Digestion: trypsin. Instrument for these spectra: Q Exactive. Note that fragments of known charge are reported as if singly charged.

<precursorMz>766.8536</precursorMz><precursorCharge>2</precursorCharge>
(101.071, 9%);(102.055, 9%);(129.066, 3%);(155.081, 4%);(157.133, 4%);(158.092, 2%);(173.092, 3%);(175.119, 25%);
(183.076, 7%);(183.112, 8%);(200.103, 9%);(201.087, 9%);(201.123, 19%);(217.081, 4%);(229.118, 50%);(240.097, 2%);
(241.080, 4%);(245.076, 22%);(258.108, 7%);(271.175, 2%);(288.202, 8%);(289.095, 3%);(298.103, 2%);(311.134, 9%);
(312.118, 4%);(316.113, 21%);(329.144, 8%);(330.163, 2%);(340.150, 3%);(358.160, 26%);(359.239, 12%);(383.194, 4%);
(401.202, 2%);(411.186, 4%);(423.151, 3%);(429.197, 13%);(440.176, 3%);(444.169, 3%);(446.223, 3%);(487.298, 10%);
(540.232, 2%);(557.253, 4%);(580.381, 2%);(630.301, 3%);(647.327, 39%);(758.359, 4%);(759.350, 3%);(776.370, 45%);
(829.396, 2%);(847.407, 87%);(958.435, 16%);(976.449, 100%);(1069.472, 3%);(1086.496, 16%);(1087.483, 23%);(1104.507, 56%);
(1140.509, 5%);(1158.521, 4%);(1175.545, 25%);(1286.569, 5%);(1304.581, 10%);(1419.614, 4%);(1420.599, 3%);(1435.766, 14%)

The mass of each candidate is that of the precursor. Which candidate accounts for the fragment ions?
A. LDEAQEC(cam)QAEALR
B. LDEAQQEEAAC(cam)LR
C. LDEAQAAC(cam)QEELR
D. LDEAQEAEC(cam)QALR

D
The b and y ion matches total 13 for A, 11 for B, 11 for C and 16 for D.

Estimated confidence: 99%
Identified fragments: [(175.119, "y1 +R"), (288.202, "y2 +L"), (359.239, "y3 +A"), (487.298, "y4 +Q"), (647.327, "y5 +C(cam)"), (776.370, "y6 +E"), (847.407, "y7 +A"), (976.449, "y8 +E"), (1104.507, "y9 +Q"), (1175.545, "y10 +A"), (1304.581, "y11 +E"), (1419.614, "y12 +D"), (229.118, "b2 +LD"), (358.160, "b3 +E"), (429.197, "b4 +A"), (557.253, "b5 +Q"), (158.092, "y1-NH3"), (271.175, "y2-NH3"), (630.301, "y5-NH3"), (758.359, "y6-H2O"), (759.350, "y6-NH3"), (829.396, "y7-H2O"), (958.435, "y8-H2O"), (1086.496, "y9-H2O"), (1087.483, "y9-NH3"), (1158.521, "y10-NH3"), (1286.569, "y11-H2O"), (340.150, "b3-H2O"), (411.186, "b4-H2O"), (540.232, "b5-NH3"), (201.123, "a2"), (330.163, "a3"), (401.202, "a4"), (173.092, "internal EA-CO"), (183.076, "internal EA-H2O"), (200.103, "internal AQ"), (201.087, "internal EA"), (217.081, "internal DE-CO"), (240.097, "internal QE-H2O"), (245.076, "internal DE"), (258.108, "internal QE"), (289.095, "internal C(cam)Q"), (298.103, "internal DEA-H2O"), (311.134, "internal EAQ-H2O"), (316.113, "internal DEA"), (329.144, "internal EAQ"), (444.169, "internal DEAQ"), (101.071, "imm(Q)"), (102.055, "imm(E)")]